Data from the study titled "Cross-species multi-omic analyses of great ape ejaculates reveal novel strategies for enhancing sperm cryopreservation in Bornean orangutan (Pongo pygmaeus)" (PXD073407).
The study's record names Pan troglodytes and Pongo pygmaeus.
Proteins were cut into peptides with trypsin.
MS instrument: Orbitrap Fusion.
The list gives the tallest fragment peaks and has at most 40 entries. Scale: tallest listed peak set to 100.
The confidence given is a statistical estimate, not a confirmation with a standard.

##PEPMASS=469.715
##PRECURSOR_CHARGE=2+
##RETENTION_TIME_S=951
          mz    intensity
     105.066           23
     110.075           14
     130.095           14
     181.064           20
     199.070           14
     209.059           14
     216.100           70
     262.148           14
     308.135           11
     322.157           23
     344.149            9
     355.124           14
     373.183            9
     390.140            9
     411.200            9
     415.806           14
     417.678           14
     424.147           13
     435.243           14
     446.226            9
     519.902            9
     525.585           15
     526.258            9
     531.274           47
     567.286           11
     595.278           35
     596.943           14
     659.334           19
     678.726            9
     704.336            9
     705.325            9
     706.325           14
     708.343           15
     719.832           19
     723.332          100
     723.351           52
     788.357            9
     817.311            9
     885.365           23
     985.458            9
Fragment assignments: {"322.157": "y2", "435.243": "y3", "595.278": "y4", "723.332": "y5", "216.100": "b2", "531.274": "y4-CH4SO", "659.334": "y5-CH4SO", "199.070": "b2-NH3"}
Top hit: SQQC[Carbamidomethyl]LM[Oxidation]R
Probability correct: 0.95
Next best: nothing close
Modifications: carbamidomethylation on C4 and oxidation on M6
Chemical formula: C35H63N13O13S2
Calculated mass: 937.4110 Da
Bonds covered: 4 of 6
Precursor neutral mass: 937.415 Da